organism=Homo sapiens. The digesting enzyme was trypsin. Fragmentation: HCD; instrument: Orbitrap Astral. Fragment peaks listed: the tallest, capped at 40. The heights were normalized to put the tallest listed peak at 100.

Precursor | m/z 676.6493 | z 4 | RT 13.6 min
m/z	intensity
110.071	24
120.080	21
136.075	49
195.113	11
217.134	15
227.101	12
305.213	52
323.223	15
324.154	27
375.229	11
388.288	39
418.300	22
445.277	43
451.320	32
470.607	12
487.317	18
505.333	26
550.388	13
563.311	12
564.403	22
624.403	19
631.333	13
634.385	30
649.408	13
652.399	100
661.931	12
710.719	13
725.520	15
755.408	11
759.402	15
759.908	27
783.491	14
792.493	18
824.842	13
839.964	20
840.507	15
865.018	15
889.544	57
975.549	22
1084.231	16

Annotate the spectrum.
imm(F) at 120.080, imm(Y) at 136.075, int. PP at 195.113, int. PE at 227.101, cleaved tag at 305.213, int. PPE at 324.154, b1 at 418.300, y5^2 at 445.277, y1 at 451.320, b2-H2O at 487.317, b2 at 505.333, y2 at 564.403, a3 at 624.403, b3-H2O at 634.385, b3 at 652.399, y8^2 at 783.491, y4 at 792.493, y9^2 at 865.018, y5 at 889.544, b6 at 975.549

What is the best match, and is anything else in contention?
1. [+304.2071]-ISFPPEYPFK[+304.2071]PPMIK[+304.2071]: 99%

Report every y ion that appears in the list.
y1, y2, y4, y5, y8 and y9.

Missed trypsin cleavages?
None present.

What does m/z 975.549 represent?
The ion b6 accounts for m/z 975.549: the first 6 residues (ISFPPE), charge 1+.